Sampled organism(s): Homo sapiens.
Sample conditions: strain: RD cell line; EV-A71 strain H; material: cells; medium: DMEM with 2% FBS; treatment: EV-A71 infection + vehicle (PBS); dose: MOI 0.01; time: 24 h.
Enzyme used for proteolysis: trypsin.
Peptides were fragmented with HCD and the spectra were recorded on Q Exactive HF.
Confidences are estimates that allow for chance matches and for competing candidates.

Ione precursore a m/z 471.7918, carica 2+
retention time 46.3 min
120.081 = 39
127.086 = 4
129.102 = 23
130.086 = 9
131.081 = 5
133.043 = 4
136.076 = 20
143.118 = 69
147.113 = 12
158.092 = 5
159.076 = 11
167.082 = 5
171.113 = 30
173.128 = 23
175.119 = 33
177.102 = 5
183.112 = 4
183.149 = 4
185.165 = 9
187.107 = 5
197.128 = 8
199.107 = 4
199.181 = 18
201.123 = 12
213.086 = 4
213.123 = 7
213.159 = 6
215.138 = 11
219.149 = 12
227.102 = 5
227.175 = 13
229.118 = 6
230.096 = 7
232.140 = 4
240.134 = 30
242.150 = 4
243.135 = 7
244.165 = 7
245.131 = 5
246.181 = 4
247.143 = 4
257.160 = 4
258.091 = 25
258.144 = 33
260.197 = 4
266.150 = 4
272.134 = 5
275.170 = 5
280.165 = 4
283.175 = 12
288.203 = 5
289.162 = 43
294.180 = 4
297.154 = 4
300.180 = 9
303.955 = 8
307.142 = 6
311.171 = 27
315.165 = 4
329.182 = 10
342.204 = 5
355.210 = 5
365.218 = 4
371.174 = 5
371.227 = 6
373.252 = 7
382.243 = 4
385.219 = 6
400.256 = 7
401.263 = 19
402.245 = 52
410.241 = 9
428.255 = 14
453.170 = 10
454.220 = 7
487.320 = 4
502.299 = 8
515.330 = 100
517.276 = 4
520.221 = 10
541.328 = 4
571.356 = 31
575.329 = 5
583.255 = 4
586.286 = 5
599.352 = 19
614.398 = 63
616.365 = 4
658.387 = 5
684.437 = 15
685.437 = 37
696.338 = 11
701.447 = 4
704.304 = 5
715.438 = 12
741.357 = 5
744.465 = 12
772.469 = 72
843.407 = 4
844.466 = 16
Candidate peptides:
1. VATGLVLNR: 0.80
2. VATGVLLNR: 0.15
Annotated peaks for the leading candidate: a2 (143.118), y1-NH3 (158.092), b2 (171.113), y1 (175.119), a3 (244.165), y2-NH3 (272.134), y2 (289.162), b4-H2O (311.171), b4 (329.182), internal TGLV (371.227), y3-NH3 (385.219), y3 (402.245), y5 (614.398), y7 (772.469)